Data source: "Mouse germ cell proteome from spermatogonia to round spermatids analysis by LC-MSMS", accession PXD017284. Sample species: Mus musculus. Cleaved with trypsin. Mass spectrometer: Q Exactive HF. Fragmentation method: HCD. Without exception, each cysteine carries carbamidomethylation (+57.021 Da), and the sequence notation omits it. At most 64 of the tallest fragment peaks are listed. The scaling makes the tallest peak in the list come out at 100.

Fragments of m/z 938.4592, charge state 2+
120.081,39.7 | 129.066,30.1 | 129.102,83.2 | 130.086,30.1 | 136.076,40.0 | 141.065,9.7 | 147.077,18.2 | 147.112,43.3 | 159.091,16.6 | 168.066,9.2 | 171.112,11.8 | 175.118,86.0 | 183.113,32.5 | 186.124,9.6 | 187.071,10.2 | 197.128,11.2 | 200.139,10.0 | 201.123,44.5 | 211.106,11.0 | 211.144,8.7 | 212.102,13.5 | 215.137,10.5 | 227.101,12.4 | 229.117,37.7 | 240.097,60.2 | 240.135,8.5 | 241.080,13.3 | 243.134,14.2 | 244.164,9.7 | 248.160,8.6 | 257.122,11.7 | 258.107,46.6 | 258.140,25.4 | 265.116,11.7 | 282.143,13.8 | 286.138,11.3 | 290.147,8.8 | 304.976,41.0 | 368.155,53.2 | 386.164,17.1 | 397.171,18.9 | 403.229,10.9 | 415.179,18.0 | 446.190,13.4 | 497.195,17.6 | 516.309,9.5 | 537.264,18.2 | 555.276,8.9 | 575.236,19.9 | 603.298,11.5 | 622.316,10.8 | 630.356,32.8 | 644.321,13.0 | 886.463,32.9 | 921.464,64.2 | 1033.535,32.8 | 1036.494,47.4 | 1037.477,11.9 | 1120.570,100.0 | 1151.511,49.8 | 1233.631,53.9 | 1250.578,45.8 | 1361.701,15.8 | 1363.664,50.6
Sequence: EQQEQLSFQQNLIDR, probability 99%
Modified residues: none
Monoisotopic mass: 1874.9123 Da
Mass error: -4.5 ppm
Share of listed intensity explained: 37%
Bond coverage: 12 of 14
Protein match: TRAF family member-associated NF-kappa-B activator (Tank, P70347)
Residues: 78-92
Observed mass: 1874.904 Da
Annotation: 1120.570 [y9], 175.118 [y1], 240.097 [b2-H2O], 1233.631 [y10], 368.155 [b3-H2O], 258.107 [b2], 120.081 [imm(F)], 886.463 [y7], 1033.535 [y8], 630.356 [y5], 497.195 [b4-H2O], 386.164 [b3], 1361.701 [y11], 241.080 [b2-NH3], 403.229 [y3], 516.309 [y4], 290.147 [y2]